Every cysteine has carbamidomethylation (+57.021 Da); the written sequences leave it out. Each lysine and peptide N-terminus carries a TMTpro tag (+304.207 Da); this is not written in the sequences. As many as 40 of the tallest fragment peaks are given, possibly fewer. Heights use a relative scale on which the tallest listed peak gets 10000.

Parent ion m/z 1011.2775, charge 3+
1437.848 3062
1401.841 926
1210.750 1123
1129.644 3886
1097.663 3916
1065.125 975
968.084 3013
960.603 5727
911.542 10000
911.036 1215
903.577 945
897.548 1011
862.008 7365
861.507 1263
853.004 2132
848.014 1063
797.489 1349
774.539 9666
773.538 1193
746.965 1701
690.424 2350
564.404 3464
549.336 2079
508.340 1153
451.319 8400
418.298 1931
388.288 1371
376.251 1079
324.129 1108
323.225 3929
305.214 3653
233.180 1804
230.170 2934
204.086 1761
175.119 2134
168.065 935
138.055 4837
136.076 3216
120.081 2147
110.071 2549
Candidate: LIKEGETITEVIHGEPIIK - very high
Elemental formula: C120[13C]21H238N26[15N]6O39
Mass error: -1.4 ppm
Share of listed intensity explained: 68%
Cleavages seen: 12 of 18
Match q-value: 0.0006
Protein match: Periostin (POSTN, Q15063)
Taxon: Homo sapiens
Precursor neutral mass: 3030.811 Da
Residues whose order the peaks leave open: I2-T7, P16-I17
Ions assigned: {"y1": 451.32, "y2": 564.40, "y4": 774.54, "y5": 903.58, "y6": 960.60, "y7": 1097.66, "y7^2+": 549.34, "y8": 1210.75, "b1": 418.30, "b7^2+": 690.42, "b8^2+": 746.97, "b9^2+": 797.49, "b10^2+": 862.01, "b11^2+": 911.54, "b12^2+": 968.08, "b14^2+": 1065.13, "b15^2+": 1129.64, "b10-H2O^2+": 853.00, "int HGE": 324.13, "imm. H": 110.07, "cleaved tag": 305.21}

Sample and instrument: The sample material stems from Homo sapiens. Digest: trypsin. Measured on Orbitrap Exploris 480 (HCD).